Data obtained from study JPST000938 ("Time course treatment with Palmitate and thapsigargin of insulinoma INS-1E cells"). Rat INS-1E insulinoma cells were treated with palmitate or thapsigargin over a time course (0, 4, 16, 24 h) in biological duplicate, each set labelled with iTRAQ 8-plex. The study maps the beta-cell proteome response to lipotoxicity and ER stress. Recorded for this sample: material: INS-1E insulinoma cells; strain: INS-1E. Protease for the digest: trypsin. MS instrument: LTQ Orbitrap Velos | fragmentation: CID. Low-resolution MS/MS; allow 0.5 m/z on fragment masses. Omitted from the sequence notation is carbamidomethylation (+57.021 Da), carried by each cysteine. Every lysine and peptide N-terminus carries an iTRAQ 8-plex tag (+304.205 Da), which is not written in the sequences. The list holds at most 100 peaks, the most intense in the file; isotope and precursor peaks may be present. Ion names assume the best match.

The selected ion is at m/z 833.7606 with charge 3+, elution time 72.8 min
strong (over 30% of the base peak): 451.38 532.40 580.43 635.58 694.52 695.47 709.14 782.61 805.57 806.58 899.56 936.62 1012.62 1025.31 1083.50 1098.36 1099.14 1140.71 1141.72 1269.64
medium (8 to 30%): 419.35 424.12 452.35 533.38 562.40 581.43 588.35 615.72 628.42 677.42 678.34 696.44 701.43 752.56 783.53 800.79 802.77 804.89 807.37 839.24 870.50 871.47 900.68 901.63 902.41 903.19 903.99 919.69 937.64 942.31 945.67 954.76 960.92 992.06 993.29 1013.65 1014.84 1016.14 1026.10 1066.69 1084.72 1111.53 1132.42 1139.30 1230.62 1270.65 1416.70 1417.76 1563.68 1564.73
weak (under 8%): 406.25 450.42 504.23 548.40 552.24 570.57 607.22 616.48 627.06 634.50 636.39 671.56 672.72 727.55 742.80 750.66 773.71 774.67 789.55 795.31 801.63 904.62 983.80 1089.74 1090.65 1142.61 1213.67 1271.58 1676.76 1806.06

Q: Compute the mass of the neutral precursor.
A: 2498.260 Da; that is (m/z − 1.00728) times 3.

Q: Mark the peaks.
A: y1 451.38, y2 580.43, y3 694.52, y5 936.62, y6 1083.50, y7 1230.62, y7++ 615.72, y10++ 800.79, b1 419.35, b2 532.40, b4 752.56, b5 899.56, b6 1012.62, b7 1140.71, b8 1269.64, b8++ 635.58, b9 1416.70, b9++ 709.14, b10 1563.68, b10++ 782.61, b11 1676.76, b11++ 839.24, b12 1806.06, b13++ 960.92, b14++ 1025.31, y6-NH3 1066.69, y7-NH3 1213.67, y8-H2O++ 671.56, b14-H2O++ 1016.14, b3-H2O or y3-NH3 677.42, y1 M+1 452.35, b2 M+1 533.38, y2 M+1 581.43, b5 M+1 900.68, y5 M+1 937.64, b6 M+1 1013.65, b7 M+1 1141.72, b8 M+1 1270.65, b10 M+1 1564.73

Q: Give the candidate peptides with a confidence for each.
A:
1. NLYGM[+15.9949]LQEFM[+15.9949]LENEK, probability 0.99

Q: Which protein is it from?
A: Kinesin-like protein (Kif12, G3V6Y3, Rattus norvegicus), residues 422 to 436.

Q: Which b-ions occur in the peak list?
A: b1, b2, b4, b5, b6, b7, b8, b9, b10, b11, b12, b13 and b14.

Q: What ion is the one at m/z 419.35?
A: mz=419.35; ion=b1; description=the first residue (N), charge 1+

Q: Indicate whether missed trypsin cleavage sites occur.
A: Count: 0.